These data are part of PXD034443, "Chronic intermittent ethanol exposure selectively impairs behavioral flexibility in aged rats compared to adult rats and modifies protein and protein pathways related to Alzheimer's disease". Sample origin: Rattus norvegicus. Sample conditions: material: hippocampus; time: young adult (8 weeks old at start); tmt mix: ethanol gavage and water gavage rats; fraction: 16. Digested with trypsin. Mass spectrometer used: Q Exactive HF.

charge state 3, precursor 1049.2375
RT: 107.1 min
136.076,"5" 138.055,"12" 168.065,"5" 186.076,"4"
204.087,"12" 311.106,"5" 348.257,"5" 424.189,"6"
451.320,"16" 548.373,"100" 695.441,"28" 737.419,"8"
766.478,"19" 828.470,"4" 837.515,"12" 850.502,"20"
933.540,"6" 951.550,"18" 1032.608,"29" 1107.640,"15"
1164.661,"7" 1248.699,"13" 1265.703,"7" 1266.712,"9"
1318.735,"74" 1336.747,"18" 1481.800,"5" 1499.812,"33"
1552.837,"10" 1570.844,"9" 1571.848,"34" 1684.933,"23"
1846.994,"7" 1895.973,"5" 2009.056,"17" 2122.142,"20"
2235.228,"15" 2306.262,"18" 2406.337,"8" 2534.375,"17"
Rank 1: [TMTpro]-ATM[Oxidation]LLTVGGTAYAIYM[Oxidation]LAMAAFPK[TMTpro]
Certainty: 0.55
Competing matches: [TMTpro]-ATM[Oxidation]LLTVGGTAYAIYMLAM[Oxidation]AAFPK[TMTpro] (prob. 0.40)
Localization is not certain.
Observed mass: 3144.691 Da
Labelled peaks for the first candidate: [(136.076, "imm Y"), (311.106, "int(YM[Oxidation])"), (348.257, "a1"), (424.189, "int(IYM[Oxidation])"), (451.320, "y1"), (548.373, "y2"), (695.441, "y3"), (737.419, "b4"), (766.478, "y4"), (837.515, "y5"), (850.502, "b5"), (933.540, "b6-H2O"), (951.550, "b6"), (1032.608, "b7-H2O"), (1107.640, "b8"), (1164.661, "b9"), (1265.703, "b10"), (1266.712, "b10 iso1"), (1318.735, "b11-H2O"), (1336.747, "b11"), (1481.800, "b12-H2O"), (1499.812, "b12"), (1552.837, "b13-H2O"), (1570.844, "b13"), (1846.994, "b15")]